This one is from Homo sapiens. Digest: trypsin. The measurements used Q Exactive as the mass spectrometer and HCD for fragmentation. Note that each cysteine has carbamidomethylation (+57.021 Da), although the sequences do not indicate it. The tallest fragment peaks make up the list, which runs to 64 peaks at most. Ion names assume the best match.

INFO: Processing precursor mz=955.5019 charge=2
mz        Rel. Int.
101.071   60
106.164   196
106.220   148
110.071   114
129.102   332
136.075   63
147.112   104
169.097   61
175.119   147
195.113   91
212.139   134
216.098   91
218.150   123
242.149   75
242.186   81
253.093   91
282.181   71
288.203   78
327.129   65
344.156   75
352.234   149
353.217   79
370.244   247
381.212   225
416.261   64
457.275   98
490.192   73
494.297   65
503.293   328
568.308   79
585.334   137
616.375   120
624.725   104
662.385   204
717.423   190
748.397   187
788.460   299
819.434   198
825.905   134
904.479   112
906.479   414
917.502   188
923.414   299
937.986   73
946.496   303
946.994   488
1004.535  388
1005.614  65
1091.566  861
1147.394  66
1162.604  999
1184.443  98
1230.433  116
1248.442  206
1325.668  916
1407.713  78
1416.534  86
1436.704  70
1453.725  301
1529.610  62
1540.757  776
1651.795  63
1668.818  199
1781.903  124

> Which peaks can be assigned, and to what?
  175.119 y1
  288.203 y2
  416.261 y3
  503.293 y4
  616.375 y5
  717.423 y6
  788.460 y7
  917.502 y8
  1004.535 y9
  1091.566 y10
  1162.604 y11
  1325.668 y12
  1453.725 y13
  1540.757 y14
  1668.818 y15
  1781.903 y16
  242.186 b2
  370.244 b3
  457.275 b4
  585.334 b5
  748.397 b6
  819.434 b7
  1407.713 b13
  1436.704 y13-NH3
  1651.795 y15-NH3
  825.905 y15-H2O 2+
  352.234 b3-H2O
  353.217 b3-NH3
  568.308 b5-NH3
  946.496 precursor-H2O 2+
  946.994 precursor-NH3 2+
  216.098 int. QS
  242.149 int. LQ
  344.156 int. QSQ
  101.071 Q immonium
  136.075 Y immonium

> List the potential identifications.
KLQSQYASSEATISQLR
Confidence: very high, 99%

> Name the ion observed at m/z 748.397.
mz=748.397; ion=b6; description=the first 6 residues (KLQSQY), charge 1+